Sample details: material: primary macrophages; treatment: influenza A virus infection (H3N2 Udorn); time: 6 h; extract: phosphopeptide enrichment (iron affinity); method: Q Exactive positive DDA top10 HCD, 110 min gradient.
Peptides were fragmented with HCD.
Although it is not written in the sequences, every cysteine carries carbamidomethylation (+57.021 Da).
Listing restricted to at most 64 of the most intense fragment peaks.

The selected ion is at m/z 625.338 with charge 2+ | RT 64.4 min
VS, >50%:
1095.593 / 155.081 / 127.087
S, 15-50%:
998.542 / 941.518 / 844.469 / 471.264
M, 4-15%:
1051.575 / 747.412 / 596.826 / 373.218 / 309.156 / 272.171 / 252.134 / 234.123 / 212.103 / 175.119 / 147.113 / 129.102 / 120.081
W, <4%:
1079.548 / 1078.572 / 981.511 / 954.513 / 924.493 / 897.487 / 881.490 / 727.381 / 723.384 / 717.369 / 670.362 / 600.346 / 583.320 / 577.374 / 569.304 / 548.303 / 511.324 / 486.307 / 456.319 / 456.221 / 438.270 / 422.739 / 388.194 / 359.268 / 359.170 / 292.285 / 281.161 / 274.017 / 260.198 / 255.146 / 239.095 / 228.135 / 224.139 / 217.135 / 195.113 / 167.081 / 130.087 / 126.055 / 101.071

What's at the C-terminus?
The residue is arginine (R).

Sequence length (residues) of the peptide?
The peptide is 12 residues long.

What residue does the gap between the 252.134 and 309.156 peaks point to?
Difference 57.022, in line with glycine (G) (residue mass 57.021).

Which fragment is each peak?
- y1+, 175.119
- y2+, 272.171
- y3+, 373.218
- y4+, 486.307
- y5+, 600.346
- y6+, 747.412
- y7+, 844.469
- y7++, 422.739
- y8+, 941.518
- y8++, 471.264
- y9+, 998.542
- y10+, 1095.593
- y10++, 548.303
- y11++, 596.826
- b2+, 155.081
- b3+, 252.134
- b4+, 309.156
- y2-NH3+, 255.146
- y5-NH3+, 583.320
- y8-NH3+, 924.493
- y9-NH3+, 981.511
- y10-NH3+, 1078.572
- b3-H2O+, 234.123
- b5-H2O+, 388.194
- a2+, 127.087
- a3+, 224.139
- a4+, 281.161
- int(PP), 195.113
- int(NI), 228.135
- int(PFN), 359.170
- int(PPFN), 456.221
- int(PPFNI), 569.304
- immonium F, 120.081

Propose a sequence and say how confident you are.
GPPGPPFNITPR (confidence 99%)

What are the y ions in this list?
y1, y2, y3, y4, y5, y6, y7, y8, y9, y10 and y11.